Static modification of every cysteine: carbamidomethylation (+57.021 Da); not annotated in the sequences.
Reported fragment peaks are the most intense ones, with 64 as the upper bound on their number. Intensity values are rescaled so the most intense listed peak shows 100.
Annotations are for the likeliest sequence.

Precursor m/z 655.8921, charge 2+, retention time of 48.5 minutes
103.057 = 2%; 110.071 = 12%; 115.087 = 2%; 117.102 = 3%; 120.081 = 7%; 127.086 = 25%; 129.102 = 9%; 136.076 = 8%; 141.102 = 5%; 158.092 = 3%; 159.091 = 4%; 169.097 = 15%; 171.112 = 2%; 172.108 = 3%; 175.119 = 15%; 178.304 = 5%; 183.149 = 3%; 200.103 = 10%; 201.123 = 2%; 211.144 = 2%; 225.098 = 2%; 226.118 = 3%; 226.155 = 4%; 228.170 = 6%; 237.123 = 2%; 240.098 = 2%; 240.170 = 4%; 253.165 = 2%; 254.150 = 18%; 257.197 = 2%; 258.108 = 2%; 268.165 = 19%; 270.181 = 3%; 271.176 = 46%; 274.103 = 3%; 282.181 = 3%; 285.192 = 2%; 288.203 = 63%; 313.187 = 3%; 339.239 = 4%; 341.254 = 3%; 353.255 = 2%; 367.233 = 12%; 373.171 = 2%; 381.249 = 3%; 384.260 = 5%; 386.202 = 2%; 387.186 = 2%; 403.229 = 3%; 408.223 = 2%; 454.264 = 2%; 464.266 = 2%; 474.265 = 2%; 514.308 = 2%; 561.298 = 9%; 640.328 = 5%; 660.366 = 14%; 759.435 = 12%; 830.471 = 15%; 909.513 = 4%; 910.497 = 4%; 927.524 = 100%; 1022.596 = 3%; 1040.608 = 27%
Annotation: 175.119: y(1) +R, 288.203: y(2) +L, 403.229: y(3) +D, 474.265: y(4) +A, 561.298: y(5) +S, 660.366: y(6) +V, 759.435: y(7) +V, 830.471: y(8) +A, 927.524: y(9) +P, 464.266: y(9)++, 1040.608: y(10) +L, 271.176: b(2) +VK[Carbamyl], 384.260: b(3) +L, 158.092: y(1)-NH3, 386.202: y(3)-NH3, 909.513: y(9)-H2O, 910.497: y(9)-NH3, 1022.596: y(10)-H2O, 253.165: b(2)-H2O, 254.150: b(2)-NH3, 367.233: b(3)-NH3, 141.102: internal-PA-CO, 169.097: internal-PA, 171.112: internal-AV, 183.149: internal-LP-CO, 211.144: internal-LP, 257.197: internal-K[Carbamyl]L-CO, 268.165: internal-PAV, 270.181: internal-AVV, 274.103: internal-SAD, 282.181: internal-LPA, 285.192: internal-K[Carbamyl]L, 373.171: internal-VSAD, 381.249: internal-LPAV, 387.186: internal-SADL, 454.264: internal-PAVVS
Best match: VK[Carbamyl]LPAVVSADLR
P(correct): 80%
Close rivals: [Carbamyl]-VKLPAVVSADLR (10%)
Measured neutral mass: 1309.770 Da

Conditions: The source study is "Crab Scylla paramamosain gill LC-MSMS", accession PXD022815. Sample from Scylla paramamosain. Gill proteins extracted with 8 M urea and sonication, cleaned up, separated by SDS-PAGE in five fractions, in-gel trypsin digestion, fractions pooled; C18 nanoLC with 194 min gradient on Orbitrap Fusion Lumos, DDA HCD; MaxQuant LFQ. Protease for the digest: trypsin. Tandem mass spectra were obtained on Orbitrap Fusion Lumos by means of HCD fragmentation.